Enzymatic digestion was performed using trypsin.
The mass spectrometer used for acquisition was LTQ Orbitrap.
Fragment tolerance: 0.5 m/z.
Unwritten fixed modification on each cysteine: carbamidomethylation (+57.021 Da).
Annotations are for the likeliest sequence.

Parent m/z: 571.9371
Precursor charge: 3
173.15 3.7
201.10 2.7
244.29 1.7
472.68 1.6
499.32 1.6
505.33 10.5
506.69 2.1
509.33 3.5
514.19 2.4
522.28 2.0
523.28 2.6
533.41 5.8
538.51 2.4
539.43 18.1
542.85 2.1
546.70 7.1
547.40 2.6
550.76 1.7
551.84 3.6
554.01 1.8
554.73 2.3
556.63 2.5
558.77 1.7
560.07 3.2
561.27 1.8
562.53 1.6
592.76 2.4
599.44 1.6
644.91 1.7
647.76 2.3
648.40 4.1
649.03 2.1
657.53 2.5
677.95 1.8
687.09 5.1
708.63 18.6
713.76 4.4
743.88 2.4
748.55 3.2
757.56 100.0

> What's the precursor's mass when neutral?
By the relation M = (m/z − 1.00728) × 3, M is 1712.789 Da.

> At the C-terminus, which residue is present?
Lysine, K.

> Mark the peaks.
m/z 509.33: y8²⁺
m/z 592.76: y9²⁺
m/z 657.53: y10²⁺
m/z 713.76: y11²⁺
m/z 757.56: y12²⁺
m/z 505.33: y12³⁺
m/z 201.10: b2
m/z 522.28: y4-NH3
m/z 708.63: y12-H3PO4²⁺
m/z 687.09: b12-H3PO4²⁺
m/z 173.15: a2

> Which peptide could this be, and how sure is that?
SISIES[Phospho]PRQPKS[Phospho]PK (very high, 98%)

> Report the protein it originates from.
ABC transporter C family member 14 (ABCC14, Q9LZJ5), residues 892 to 905; it is shared, with other genes numbering 3.

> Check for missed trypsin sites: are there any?
2 altogether: after R8 and K11.

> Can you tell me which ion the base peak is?
The peak at m/z 757.56 is y12²⁺: the last 12 residues (SIESPRQPKSPK), charge 2+.